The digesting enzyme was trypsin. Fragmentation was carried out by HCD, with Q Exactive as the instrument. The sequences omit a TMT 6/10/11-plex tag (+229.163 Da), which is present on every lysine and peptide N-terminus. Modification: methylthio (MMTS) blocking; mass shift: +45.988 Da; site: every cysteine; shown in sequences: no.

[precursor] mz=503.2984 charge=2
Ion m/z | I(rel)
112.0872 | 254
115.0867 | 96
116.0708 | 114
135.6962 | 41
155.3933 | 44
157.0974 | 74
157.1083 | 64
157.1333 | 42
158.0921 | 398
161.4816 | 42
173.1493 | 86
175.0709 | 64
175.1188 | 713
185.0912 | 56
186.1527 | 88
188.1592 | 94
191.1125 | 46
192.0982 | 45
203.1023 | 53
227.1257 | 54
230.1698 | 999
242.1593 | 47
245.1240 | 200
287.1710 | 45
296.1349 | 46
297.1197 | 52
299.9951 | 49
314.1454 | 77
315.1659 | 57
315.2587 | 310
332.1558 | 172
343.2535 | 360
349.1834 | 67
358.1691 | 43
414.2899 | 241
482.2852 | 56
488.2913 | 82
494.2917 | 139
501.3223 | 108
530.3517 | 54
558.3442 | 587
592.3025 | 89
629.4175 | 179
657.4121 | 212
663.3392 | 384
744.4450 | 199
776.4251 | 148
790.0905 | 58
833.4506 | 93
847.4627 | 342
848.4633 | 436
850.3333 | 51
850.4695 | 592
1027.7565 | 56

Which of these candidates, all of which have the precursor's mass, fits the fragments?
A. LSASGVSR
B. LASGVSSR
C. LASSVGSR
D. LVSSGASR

Answer: B

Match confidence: almost certain
What each peak is:
175.1188 → y1
349.1834 → y3
592.3025 → y6
663.3392 → y7
343.2535 → b1
414.2899 → b2
501.3223 → b3
558.3442 → b4
657.4121 → b5
744.4450 → b6
157.1083 → y1-H2O
158.0921 → y1-NH3
245.1240 → y2-NH3
332.1558 → y3-NH3
315.2587 → a1
530.3517 → a4
629.4175 → a5
494.2917 → precursor-H2O²⁺
157.0974 → int GV
175.0709 → int SS
315.1659 → int ASGV
112.0872 → immonium R-NH3
230.1698 → whole tag